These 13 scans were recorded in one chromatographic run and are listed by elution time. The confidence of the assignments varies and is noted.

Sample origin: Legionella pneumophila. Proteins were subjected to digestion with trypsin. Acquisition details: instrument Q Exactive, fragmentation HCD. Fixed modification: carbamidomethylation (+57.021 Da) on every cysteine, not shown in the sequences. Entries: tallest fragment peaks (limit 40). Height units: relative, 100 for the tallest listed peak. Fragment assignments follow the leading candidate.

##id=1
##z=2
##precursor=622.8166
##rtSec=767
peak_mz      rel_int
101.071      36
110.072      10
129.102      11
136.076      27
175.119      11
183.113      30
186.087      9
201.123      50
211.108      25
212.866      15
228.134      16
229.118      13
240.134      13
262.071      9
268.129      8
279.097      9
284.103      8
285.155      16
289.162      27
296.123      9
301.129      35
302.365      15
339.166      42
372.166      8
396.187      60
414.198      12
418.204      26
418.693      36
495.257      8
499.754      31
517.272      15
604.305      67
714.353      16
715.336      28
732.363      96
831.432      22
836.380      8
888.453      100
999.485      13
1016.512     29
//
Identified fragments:
mz,ion
175.119,y1
289.162,y2
418.204,y3
517.272,y4
604.305,y5
732.363,y6
831.432,y7
888.453,y8
1016.512,y9
229.118,b2
414.198,b4
714.353,y6-H2O
715.336,y6-NH3
999.485,y9-NH3
499.754,y9-H2O²⁺
211.108,b2-H2O
339.166,b3-H2O
396.187,b4-H2O
495.257,b5-H2O
201.123,a2
186.087,internal-QG
228.134,internal-VQ
285.155,internal-VQG
101.071,immonium Q
Likeliest peptide: Q(+0.98)VQGVQSVENR [firm, 99%]

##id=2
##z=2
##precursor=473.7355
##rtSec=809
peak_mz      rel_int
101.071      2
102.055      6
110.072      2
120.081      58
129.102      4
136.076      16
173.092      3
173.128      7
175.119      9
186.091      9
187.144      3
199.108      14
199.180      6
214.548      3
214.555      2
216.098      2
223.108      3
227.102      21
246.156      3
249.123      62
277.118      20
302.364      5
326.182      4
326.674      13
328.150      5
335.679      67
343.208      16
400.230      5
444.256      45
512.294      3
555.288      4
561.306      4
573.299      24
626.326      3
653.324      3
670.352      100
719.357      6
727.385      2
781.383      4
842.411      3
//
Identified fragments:
mz,ion
175.119,y1
246.156,y2
343.208,y3
444.256,y4
573.299,y5
670.352,y6
335.679,y6²⁺
277.118,b2
326.182,y3-NH3
555.288,y5-H2O
653.324,y6-NH3
326.674,y6-H2O²⁺
781.383,y7-H2O
249.123,a2
199.108,internal-TP
227.102,internal-EP
328.150,internal-PET
102.055,immonium E
120.081,immonium F
Likeliest peptide: FEPETPAR [firm, 99%]

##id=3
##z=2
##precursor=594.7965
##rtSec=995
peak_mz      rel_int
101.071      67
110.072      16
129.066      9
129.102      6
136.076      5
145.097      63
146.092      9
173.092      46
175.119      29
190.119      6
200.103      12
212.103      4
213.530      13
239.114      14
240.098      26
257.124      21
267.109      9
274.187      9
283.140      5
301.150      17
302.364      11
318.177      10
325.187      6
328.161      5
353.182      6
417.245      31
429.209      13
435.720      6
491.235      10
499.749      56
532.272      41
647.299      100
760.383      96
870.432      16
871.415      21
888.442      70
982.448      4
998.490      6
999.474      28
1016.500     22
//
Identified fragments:
mz,ion
175.119,y1
274.187,y2
417.245,y3
532.272,y4
647.299,y5
760.383,y6
888.442,y7
1016.500,y8
173.092,b2
301.150,b3
429.209,b4
870.432,y7-H2O
871.415,y7-NH3
435.720,y7-H2O²⁺
998.490,y8-H2O
999.474,y8-NH3
499.749,y8-H2O²⁺
283.140,b3-H2O
145.097,a2
200.103,internal-AQ
257.124,internal-QQ
328.161,internal-AQQ
101.071,immonium Q
Likeliest peptide: TAQQIDDE(+14.02)VR [good, 90%]

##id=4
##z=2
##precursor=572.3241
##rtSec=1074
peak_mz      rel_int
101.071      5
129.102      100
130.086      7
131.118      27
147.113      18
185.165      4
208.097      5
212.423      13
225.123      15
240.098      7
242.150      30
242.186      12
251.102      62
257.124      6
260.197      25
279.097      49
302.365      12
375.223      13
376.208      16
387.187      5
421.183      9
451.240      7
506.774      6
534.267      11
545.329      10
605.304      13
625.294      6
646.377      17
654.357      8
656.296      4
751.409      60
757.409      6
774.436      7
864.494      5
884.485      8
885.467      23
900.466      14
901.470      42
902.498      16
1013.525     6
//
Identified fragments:
mz,ion
147.113,y1
260.197,y2
375.223,y3
545.329,y5
646.377,y6
774.436,y7
902.498,y8
242.150,b2
129.102,y1-H2O
130.086,y1-NH3
242.186,y2-H2O
757.409,y7-NH3
884.485,y8-H2O
885.467,y8-NH3
1013.525,y9-NH3
506.774,y9-H2O²⁺
225.123,b2-NH3
751.409,b7-H2O
387.187,internal-TGID
101.071,immonium Q
Likeliest peptide: LQQQTGIDLK [firm, 99%]

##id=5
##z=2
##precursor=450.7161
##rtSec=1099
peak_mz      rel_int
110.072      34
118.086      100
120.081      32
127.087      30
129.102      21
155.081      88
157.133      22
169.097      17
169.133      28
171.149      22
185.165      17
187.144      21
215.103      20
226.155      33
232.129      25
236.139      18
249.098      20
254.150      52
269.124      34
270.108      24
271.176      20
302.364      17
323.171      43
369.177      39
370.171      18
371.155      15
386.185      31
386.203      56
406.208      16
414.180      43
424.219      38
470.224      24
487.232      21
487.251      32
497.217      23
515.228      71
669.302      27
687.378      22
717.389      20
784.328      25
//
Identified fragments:
mz,ion
118.086,y1
232.129,y2
386.203,y4
487.251,y5
155.081,b2
254.150,b3
414.180,b4
515.228,b5
669.302,b7
215.103,y2-NH3
369.177,y4-NH3
470.224,y5-NH3
236.139,b3-H2O
497.217,b5-H2O
127.087,a2
226.155,a3
386.185,a4
487.232,a5
269.124,internal-PGN
370.171,internal-TPGN
Likeliest peptide: GPVCTPGNV [firm, 99%]

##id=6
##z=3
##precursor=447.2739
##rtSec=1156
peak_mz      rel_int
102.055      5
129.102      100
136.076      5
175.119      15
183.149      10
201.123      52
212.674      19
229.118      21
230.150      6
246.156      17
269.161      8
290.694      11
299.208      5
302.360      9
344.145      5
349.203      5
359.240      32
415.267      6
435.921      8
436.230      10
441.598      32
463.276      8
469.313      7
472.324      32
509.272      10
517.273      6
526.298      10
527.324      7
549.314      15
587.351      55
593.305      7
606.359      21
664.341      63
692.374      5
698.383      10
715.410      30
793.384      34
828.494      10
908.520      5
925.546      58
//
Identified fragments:
mz,ion
175.119,y1
246.156,y2
359.240,y3
472.324,y4
587.351,y5
715.410,y6
828.494,y7
925.546,y8
463.276,y8²⁺
527.324,y9²⁺
606.359,y11²⁺
415.267,b4
698.383,y6-NH3
349.203,y6-H2O²⁺
908.520,y8-NH3
269.161,b3-H2O
441.598,precursor-NH3³⁺
201.123,internal-DL-CO
229.118,internal-DL
230.150,internal-TK
Likeliest peptide: KGTKPLQDLIAR [firm, 99%]

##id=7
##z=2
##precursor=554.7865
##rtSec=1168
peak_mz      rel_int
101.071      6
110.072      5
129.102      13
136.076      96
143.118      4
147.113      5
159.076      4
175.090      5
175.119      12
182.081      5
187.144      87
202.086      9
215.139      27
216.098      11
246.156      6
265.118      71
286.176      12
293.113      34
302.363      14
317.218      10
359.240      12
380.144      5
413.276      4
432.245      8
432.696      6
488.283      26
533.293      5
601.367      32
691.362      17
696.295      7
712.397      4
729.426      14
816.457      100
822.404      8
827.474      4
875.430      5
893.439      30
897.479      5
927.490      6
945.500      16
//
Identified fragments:
mz,ion
175.119,y1
246.156,y2
359.240,y3
488.283,y4
601.367,y5
729.426,y6
816.457,y7
945.500,y8
293.113,b2
380.144,b3
712.397,y6-NH3
927.490,y8-H2O
265.118,a2
216.098,internal-SQ
101.071,immonium Q
136.076,immonium Y
Likeliest peptide: YESQIELAR [firm, 99%]

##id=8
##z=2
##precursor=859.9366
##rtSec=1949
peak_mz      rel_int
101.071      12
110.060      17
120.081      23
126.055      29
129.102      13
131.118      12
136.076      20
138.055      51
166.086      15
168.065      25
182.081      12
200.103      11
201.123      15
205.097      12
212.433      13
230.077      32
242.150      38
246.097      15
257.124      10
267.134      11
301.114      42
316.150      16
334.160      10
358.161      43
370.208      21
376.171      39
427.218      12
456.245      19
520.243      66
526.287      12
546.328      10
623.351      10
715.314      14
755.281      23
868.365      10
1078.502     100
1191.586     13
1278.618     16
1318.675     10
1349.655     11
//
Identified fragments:
mz,ion
520.243,y4
230.077,b2
301.114,b3
715.314,b7
129.102,y1-H2O
456.245,y4-CH4SO
101.071,immonium Q
Likeliest peptide: DNAVDLSLQQIPM(+15.99)EK picked at isotope +2 [speculative, 25%]; else anything else [fair, 75%]

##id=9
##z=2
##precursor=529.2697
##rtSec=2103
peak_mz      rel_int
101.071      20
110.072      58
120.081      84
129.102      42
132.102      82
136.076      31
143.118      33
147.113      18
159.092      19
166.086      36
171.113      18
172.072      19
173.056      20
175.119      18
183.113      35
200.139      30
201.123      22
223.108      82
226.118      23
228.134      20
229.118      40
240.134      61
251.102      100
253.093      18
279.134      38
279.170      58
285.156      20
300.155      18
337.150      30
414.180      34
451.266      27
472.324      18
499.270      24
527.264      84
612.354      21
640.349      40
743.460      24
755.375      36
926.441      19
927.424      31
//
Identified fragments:
mz,ion
132.102,y1
527.264,b5
640.349,b6
755.375,b7
926.441,b9
228.134,y2-H2O
229.118,y2-NH3
285.156,y3-H2O
927.424,y9-NH3
499.270,a5
612.354,a6
414.180,internal-PQGM
101.071,immonium Q
Likeliest peptide: LPQGMIDGNL [fair, 75%]; else anything else [speculative, 25%]

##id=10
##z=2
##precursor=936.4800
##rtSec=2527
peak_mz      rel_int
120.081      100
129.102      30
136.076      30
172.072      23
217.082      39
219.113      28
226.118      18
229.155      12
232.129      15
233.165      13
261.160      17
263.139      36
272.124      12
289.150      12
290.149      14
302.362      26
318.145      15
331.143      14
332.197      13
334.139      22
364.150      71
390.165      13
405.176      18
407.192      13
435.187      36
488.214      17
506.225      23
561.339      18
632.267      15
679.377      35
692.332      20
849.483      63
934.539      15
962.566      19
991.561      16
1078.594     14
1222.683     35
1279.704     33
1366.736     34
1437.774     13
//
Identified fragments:
mz,ion
232.129,y2
289.150,y3
679.377,y6
849.483,y8
962.566,y9
1222.683,y11
1279.704,y12
1366.736,y13
1437.774,y14
217.082,b2
364.150,b3
435.187,b4
506.225,b5
272.124,y3-NH3
488.214,b5-H2O
632.267,b7-H2O
407.192,a4
172.072,internal-GN
219.113,internal-FA
263.139,internal-YV
290.149,internal-FAA
318.145,internal-GPY
334.139,internal-DFA
405.176,internal-DFAA
120.081,immonium F
136.076,immonium Y
Likeliest peptide: TDFAASGPYIGLKYVGNV [firm, 99%]

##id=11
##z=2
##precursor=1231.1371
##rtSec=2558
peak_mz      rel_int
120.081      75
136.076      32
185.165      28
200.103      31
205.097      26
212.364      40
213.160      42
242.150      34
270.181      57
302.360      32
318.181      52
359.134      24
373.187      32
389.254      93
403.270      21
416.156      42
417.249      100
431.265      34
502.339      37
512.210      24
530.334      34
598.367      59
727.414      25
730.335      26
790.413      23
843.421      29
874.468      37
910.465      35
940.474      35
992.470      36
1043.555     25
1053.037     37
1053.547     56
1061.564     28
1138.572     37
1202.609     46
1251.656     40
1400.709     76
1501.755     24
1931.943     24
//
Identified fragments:
mz,ion
790.413,y7
992.470,y9
1202.609,y11
1400.709,y13
1501.755,y14
1931.943,y19
213.160,b2
270.181,b3
417.249,b4
530.334,b5
1061.564,b11
727.414,b8-H2O
1043.555,b11-H2O
185.165,a2
389.254,a4
502.339,a5
200.103,internal-AQ
205.097,internal-GF
318.181,internal-LGF
431.265,internal-LGFI
120.081,immonium F
Likeliest peptide: VLGFIGGTSQTPTPISDKEAQAIM [good, 90%]

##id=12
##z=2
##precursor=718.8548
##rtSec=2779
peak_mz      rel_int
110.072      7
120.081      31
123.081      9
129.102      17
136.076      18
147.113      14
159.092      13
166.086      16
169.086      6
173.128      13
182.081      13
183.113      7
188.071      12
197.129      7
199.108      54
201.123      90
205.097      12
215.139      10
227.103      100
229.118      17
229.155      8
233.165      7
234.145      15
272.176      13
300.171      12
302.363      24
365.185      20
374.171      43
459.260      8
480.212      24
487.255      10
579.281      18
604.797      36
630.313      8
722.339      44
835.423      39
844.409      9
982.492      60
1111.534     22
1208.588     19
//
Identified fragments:
mz,ion
147.113,y1
234.145,y2
365.185,y3
480.212,y4
579.281,y5
722.339,y6
835.423,y7
982.492,y8
1111.534,y9
1208.588,y10
604.797,y10²⁺
229.118,b2
129.102,y1-H2O
201.123,a2
199.108,internal-PE-CO
227.103,internal-PE
374.171,internal-PEF
487.255,internal-LPEF
630.313,internal-PEFIE(+14.02)
120.081,immonium F
Likeliest peptide: DLPEFIE(+14.02)VDMSK [good, 90%]

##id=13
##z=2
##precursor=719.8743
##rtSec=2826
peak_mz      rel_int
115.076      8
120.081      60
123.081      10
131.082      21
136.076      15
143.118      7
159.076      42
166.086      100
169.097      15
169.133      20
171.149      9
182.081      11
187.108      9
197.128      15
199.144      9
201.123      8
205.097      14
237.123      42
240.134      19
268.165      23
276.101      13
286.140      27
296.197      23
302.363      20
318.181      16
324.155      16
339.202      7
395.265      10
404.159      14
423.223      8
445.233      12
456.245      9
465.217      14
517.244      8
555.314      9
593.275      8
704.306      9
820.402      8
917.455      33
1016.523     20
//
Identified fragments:
mz,ion
166.086,y1
237.123,y2
324.155,y3
423.223,y4
205.097,b2
318.181,b3
465.217,b4
593.275,b5
917.455,b8
1016.523,b9
704.306,b6-NH3
131.082,internal-SA-CO
159.076,internal-SA
169.097,internal-VS-H2O
169.133,internal-PV-CO
171.149,internal-VV-CO
187.108,internal-VS
197.128,internal-PV
199.144,internal-VV
276.101,internal-M(+15.99)Q
296.197,internal-PVV
395.265,internal-PVVV
404.159,internal-M(+15.99)QQ
517.244,internal-LM(+15.99)QQ
120.081,immonium F
Likeliest peptide: GFLM(+15.99)QQPVVVSAF [firm, 99%]